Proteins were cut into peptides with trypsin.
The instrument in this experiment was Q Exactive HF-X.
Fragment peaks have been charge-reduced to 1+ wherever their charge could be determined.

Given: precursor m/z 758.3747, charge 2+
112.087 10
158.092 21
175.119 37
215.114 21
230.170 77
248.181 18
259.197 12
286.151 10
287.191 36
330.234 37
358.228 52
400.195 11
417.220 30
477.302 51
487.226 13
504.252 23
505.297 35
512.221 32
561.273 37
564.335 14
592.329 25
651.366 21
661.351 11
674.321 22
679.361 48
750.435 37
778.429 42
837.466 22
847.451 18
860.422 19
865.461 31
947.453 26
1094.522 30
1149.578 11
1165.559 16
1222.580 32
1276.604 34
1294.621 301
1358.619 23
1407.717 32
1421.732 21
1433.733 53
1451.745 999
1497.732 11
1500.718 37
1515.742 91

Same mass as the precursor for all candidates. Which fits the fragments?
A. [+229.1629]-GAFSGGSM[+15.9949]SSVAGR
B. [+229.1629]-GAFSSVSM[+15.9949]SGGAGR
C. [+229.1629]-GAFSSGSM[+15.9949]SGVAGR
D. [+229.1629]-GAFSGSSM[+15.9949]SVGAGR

Choose B, [+229.1629]-GAFSSVSM[+15.9949]SGGAGR. A count of matched b and y ions gives 5 for A, 10 for B, 6 for C and 5 for D.

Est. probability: 99%
Labelled peaks: immonium R-NH3 112.087 | y1-NH3 158.092 | y1 175.119 | y2-NH3 215.114 | whole tag 230.170 | a1 259.197 | y3-NH3 286.151 | b1 287.191 | a2 330.234 | b2 358.228 | y5-NH3 400.195 | y5 417.220 | a3 477.302 | y6-NH3 487.226 | y6 504.252 | b3 505.297 | a4 564.335 | b4 592.329 | a5 651.366 | b5-H2O 661.351 | y8-CH4SO 674.321 | b5 679.361 | a6 750.435 | b6 778.429 | a7 837.466 | b7-H2O 847.451 | y10-CH4SO 860.422 | b7 865.461 | y11-CH4SO 947.453 | y12-CH4SO 1094.522 | b11-CH4SO 1149.578 | y13-CH4SO 1165.559 | p 1515.742